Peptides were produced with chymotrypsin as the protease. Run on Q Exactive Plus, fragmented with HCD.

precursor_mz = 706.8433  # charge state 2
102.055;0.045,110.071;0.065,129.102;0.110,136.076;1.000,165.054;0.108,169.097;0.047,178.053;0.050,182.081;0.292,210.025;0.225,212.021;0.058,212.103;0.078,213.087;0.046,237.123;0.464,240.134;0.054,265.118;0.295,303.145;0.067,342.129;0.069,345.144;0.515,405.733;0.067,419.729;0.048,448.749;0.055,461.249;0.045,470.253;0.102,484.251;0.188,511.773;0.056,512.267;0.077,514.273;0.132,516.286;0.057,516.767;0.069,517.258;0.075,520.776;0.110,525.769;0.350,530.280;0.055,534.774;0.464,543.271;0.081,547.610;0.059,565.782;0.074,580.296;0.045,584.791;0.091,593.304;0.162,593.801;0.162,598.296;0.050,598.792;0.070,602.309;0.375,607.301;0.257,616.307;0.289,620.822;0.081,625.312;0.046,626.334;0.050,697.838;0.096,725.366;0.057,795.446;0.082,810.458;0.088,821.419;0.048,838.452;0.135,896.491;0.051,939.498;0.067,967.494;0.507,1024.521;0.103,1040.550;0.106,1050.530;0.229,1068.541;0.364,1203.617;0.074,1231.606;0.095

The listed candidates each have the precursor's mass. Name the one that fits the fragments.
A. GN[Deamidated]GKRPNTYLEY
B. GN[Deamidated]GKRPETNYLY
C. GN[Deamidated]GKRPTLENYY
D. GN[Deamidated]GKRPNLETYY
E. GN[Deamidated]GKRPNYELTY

The answer is GN[Deamidated]GKRPNLETYY, option D.

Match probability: 0.98
Matched peaks:
136.076	imm(Y)
345.144	y2
967.494	b9
534.774	b10 2+
237.123	internal-TY-CO
1068.541	b10
525.769	b10-H2O 2+
265.118	internal-TY
182.081	y1
616.307	b11 2+
607.301	b11-H2O 2+
1050.530	b10-H2O
484.251	b9 2+
838.452	b8
514.273	b5
1040.550	a10
697.838	p-H2O 2+
1231.606	b11
810.458	a8
620.822	y10 2+
212.103	internal-PN
1203.617	a11
939.498	a9
725.366	b7
419.729	b8 2+
821.419	b8-NH3
102.055	imm(E)